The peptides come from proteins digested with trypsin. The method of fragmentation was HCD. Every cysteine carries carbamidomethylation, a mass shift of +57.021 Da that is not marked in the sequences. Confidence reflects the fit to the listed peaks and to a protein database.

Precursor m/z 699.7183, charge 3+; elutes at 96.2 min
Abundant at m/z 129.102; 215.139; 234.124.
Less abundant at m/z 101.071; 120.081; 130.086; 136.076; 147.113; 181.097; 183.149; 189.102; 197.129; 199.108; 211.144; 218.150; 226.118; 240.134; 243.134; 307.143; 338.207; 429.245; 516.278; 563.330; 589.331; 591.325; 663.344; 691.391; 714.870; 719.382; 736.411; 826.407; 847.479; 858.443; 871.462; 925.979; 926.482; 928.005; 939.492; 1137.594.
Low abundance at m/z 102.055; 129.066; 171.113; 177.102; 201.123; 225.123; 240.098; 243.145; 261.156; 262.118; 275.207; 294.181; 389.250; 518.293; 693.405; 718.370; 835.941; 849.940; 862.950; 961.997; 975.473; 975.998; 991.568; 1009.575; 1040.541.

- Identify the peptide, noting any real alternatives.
  - ELLAQRLQGLEQEAENKK, 0.99

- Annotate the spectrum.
  101.071,imm. Q
102.055,a1
129.102,y1-H2O
130.086,y1-NH3
147.113,y1
215.139,a2
225.123,b2-H2O
243.134,b2
275.207,y2
338.207,b3-H2O
389.250,y3
518.293,y4
589.331,y5
693.405,b6-H2O
718.370,y6
835.941,y14^2
862.950,y15-NH3^2
871.462,y15^2
928.005,y16^2
975.473,y8
991.568,b9-H2O
1009.575,b9

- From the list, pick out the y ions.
  y1, y2, y3, y4, y5, y6, y8, y14, y15 and y16.

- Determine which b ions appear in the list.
  b2 and b9.

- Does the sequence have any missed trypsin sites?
  2, after R6 and K17.

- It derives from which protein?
  Cingulin (Cgn, P59242), residues 925 to 942.